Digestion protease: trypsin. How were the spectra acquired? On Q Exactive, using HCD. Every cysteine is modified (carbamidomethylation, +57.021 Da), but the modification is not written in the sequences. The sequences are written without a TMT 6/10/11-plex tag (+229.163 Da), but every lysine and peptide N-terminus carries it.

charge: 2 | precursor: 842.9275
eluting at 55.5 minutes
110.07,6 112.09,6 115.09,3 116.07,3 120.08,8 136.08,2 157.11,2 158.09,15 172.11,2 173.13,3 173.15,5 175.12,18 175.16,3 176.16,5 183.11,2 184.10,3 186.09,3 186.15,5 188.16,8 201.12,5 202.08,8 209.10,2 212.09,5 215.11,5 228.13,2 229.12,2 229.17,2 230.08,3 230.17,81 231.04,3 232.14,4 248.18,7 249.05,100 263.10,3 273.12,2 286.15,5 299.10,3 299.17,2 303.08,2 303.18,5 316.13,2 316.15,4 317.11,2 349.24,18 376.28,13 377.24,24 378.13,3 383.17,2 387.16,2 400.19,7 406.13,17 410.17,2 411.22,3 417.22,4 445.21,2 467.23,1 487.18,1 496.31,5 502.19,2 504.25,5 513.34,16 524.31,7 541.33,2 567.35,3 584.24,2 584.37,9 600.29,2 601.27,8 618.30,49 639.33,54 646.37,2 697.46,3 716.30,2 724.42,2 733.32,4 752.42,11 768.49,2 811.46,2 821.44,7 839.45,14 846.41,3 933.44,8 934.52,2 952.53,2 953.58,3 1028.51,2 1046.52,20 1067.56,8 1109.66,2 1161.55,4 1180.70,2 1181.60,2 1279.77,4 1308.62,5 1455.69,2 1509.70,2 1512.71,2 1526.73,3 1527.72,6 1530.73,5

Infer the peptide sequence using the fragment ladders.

A precursor at m/z 842.9275 with charge 2+ means a neutral mass of 1683.840 Da.

In the y series, reading runs from the C-terminus and begins at water plus a proton (19.018):
y1 175.12: +156.10 = R
y2 232.14: +57.02 = G
y3 303.18: +71.04 = A
y4 417.22: +114.04 = N
y5 504.25: +87.03 = S
y6 618.30: +114.05 = N
y7 733.32: +115.02 = D
y8 846.41: +113.09 = L/I
y9 933.44: +87.03 = S
y10 1046.52: +113.08 = L/I
y11 1161.55: +115.03 = D
y12 1308.62: +147.07 = F
From the final y ion to the full peptide (MH+): 376.23 = F with the terminal +229.16

b ions: N-terminus first, starting mass one proton (1.007):
b1 377.24: +376.23 = F with the terminal +229.16
b2 524.31: +147.07 = F
b3 639.33: +115.02 = D
b4 752.42: +113.09 = L/I
b5 839.45: +87.03 = S
b6 952.53: +113.08 = L/I
b7 1067.56: +115.03 = D
b8 1181.60: +114.04 = N

We match the spectrum to FFDISIDNSNAGR, calculated mass 1683.842 Da. The masses do not tell L from I, so that choice is not read from the ladders.

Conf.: confident
Peaks accounted for: 175.12 y1 | 232.14 y2 | 303.18 y3 | 417.22 y4 | 504.25 y5 | 618.30 y6 | 733.32 y7 | 846.41 y8 | 933.44 y9 | 467.23 y9++ | 1046.52 y10 | 1161.55 y11 | 1308.62 y12 | 377.24 b1 | 524.31 b2 | 639.33 b3 | 752.42 b4 | 839.45 b5 | 952.53 b6 | 1067.56 b7 | 1181.60 b8 | 157.11 y1-H2O | 158.09 y1-NH3 | 215.11 y2-NH3 | 286.15 y3-NH3 | 400.19 y4-NH3 | 600.29 y6-H2O | 601.27 y6-NH3 | 716.30 y7-NH3 | 1028.51 y10-H2O | 821.44 b5-H2O | 934.52 b6-H2O | 349.24 a1 | 496.31 a2 | 724.42 a4 | 811.46 a5 | 173.13 internal-IS-CO | 183.11 internal-IS-H2O | 186.09 internal-NA | 201.12 internal-IS | 202.08 internal-NS | 229.12 internal-DI | 230.08 internal-DN | 263.10 internal-FD | 273.12 internal-SNA | 299.10 internal-DNS-H2O | 316.13 internal-NSN | 316.15 internal-DIS | 317.11 internal-DNS | 387.16 internal-NSNA | 112.09 imm(R-NH3) | 120.08 imm(F) | 230.17 whole tag